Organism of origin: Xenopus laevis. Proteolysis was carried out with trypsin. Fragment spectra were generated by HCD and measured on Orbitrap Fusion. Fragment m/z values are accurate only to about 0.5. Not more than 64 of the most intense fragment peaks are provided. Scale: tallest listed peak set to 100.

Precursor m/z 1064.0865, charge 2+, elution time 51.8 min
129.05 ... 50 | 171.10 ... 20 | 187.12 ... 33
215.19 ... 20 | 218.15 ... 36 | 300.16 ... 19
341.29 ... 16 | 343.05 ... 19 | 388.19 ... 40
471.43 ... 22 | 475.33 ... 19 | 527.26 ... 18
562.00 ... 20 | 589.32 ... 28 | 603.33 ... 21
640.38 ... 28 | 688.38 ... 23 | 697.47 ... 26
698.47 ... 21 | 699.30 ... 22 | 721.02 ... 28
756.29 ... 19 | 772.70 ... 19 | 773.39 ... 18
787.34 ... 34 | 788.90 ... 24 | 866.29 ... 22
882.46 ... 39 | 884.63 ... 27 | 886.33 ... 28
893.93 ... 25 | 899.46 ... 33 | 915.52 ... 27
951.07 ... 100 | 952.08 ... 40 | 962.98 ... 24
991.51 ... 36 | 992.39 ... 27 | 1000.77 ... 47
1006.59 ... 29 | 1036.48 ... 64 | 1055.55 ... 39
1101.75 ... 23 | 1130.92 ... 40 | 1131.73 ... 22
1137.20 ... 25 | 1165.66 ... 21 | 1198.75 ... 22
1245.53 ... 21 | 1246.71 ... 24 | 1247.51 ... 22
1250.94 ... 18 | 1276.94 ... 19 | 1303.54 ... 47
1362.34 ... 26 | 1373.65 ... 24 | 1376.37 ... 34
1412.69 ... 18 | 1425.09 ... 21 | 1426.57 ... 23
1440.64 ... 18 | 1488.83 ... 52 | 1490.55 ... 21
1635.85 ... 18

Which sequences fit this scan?
KVIGELGGKDLDDVVNSGLAK
P(correct): 99%

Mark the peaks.
129.05,y1-H2O
218.15,y2
341.29,b3
388.19,y4
475.33,y5
527.26,b5
589.32,y6
640.38,b6
688.38,y7
697.47,b7
787.34,y8
882.46,b9
893.93,y18++
899.46,b18++
991.51,b20++ or y20-H2O++
1055.55,precursor-H2O++
1245.53,y12
1373.65,y13
1412.69,y14-H2O
1635.85,b16-NH3

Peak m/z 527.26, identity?
m/z 527.26 represents b5, namely the first 5 residues (KVIGE), charge 1+.

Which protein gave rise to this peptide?
Large ribosomal subunit protein P2 (rplp2l.S, A4FVF5), residues 41 to 61.

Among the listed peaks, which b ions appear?
b3, b5, b6, b7, b9 and b18.